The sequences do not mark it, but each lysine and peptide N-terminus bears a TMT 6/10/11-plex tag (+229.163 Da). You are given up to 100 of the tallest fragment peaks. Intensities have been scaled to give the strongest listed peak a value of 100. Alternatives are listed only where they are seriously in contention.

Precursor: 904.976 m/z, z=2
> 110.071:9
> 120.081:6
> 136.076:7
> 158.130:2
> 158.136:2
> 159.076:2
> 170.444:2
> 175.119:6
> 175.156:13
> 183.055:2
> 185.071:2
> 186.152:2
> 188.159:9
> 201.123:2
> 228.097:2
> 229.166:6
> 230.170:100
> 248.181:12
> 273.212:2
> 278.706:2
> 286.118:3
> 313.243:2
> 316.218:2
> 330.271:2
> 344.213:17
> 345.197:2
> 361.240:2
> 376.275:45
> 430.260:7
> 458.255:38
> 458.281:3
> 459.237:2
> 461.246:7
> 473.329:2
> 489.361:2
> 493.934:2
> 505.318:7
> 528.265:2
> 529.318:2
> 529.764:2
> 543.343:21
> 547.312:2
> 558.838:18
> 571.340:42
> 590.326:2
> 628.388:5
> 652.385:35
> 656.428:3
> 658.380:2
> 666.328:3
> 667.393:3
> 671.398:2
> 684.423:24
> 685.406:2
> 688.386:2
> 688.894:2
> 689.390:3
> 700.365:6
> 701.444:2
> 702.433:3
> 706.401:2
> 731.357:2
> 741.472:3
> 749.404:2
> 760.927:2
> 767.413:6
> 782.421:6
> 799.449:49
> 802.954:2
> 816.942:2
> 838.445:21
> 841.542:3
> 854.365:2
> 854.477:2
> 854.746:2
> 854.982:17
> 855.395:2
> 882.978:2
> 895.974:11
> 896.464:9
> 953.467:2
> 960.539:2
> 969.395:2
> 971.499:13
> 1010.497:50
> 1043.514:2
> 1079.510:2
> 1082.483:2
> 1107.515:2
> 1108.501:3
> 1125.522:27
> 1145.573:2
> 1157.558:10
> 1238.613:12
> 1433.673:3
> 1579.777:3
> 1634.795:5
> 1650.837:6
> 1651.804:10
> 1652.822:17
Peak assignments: 376.275 = y1 +K; 505.318 = y2 +E; 652.385 = y3 +F; 767.413 = y4 +D; 838.445 = y5 +A; 953.467 = y6 +D; 1010.497 = y7 +G; 1125.522 = y8 +N(deam); 1238.613 = y9 +L; 344.213 = b1 +N; 458.255 = b2 +N; 571.340 = b3 +I; 684.423 = b4 +L; 799.449 = b5 +N(deam); 971.499 = b7 +GD; 1157.558 = b9 +AD; 1433.673 = b11 +FE; 749.404 = y4-H2O; 1107.515 = y8-H2O; 1108.501 = y8-NH3; 667.393 = b4-NH3; 782.421 = b5-NH3; 316.218 = a1; 430.260 = a2; 543.343 = a3; 656.428 = a4; 895.974 = p-H2O²⁺; 896.464 = p-NH3²⁺; 120.081 = imm. F; 230.170 = tag ion
Hits:
1) NNILN(deam)GDADFEK: 99%
PTMs: deamidation on N5
Formula: C73[13C]8H127N17[15N]2O27
Explained intensity: 68%
Backbone bonds with an ion: 11 of 11
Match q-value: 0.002
From protein: Tudor staphylococcal nuclease (PF3D7_1136300, Q8II01)
Observed mass: 1807.937 Da

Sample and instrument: Sample from Plasmodium falciparum. Sample conditions: material: schizont-infected erythrocytes; genotype: PfAIP-2xFKBP-GFP with mCherry-FRB-BirA* ligase; extract: streptavidin enrichment of biotinylated proteins; method: TMT labelling, nanoLC-MS/MS Q Exactive Plus, positive DDA; mixed samples: rapalog-treated and untreated. The peptides come from proteins digested with trypsin.